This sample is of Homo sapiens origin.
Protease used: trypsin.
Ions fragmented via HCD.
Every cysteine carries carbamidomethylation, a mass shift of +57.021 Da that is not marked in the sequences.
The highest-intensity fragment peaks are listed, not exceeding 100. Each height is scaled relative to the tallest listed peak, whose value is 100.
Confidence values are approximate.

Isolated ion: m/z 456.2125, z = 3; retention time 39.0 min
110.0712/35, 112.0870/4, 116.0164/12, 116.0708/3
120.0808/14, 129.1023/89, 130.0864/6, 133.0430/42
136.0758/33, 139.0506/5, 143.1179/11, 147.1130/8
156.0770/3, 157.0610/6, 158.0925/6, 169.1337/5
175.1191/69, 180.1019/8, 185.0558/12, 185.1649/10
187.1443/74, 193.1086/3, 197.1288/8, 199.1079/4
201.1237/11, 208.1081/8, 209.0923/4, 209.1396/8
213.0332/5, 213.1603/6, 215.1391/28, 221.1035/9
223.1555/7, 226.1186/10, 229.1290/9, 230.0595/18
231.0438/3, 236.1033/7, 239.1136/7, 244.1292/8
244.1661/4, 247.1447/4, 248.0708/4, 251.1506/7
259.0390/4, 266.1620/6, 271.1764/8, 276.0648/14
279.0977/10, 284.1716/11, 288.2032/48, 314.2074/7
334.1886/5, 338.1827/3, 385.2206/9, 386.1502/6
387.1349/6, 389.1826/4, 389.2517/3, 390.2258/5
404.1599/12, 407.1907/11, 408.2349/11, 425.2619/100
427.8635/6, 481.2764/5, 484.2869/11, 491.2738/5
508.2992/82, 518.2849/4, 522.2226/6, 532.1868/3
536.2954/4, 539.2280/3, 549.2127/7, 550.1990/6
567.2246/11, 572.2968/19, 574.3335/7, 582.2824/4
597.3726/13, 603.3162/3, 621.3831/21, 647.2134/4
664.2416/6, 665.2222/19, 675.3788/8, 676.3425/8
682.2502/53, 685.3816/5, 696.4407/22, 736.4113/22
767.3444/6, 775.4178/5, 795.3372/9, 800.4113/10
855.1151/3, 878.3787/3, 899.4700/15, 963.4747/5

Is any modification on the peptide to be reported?
Affirmative: oxidation on M7.

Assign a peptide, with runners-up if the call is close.
* CDKYDIM[Oxidation]HLR: 99%

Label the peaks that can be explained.
110.07 = H immonium; 112.09 = R-NH3 immonium; 133.04 = a1; 136.08 = Y immonium; 158.09 = y1-NH3; 175.12 = y1; 223.16 = internal HL-CO; 244.13 = internal DK; 248.07 = a2; 251.15 = internal HL; 271.18 = y2-NH3; 276.06 = b2; 279.10 = internal YD; 288.20 = y2; 386.15 = b3-H2O; 387.13 = b3-NH3; 404.16 = b3; 407.19 = internal DKY; 408.23 = y3-NH3; 425.26 = y3; 508.30 = y4-CH4SO; 522.22 = internal DKYD; 539.23 = a4; 549.21 = b4-H2O; 550.20 = b4-NH3; 567.22 = b4; 572.30 = y4; 621.38 = y5-CH4SO; 664.24 = b5-H2O; 665.22 = b5-NH3; 682.25 = b5; 685.38 = y5; 736.41 = y6-CH4SO; 767.34 = a6; 795.34 = b6; 800.41 = y6; 899.47 = y7-CH4SO; 963.47 = y7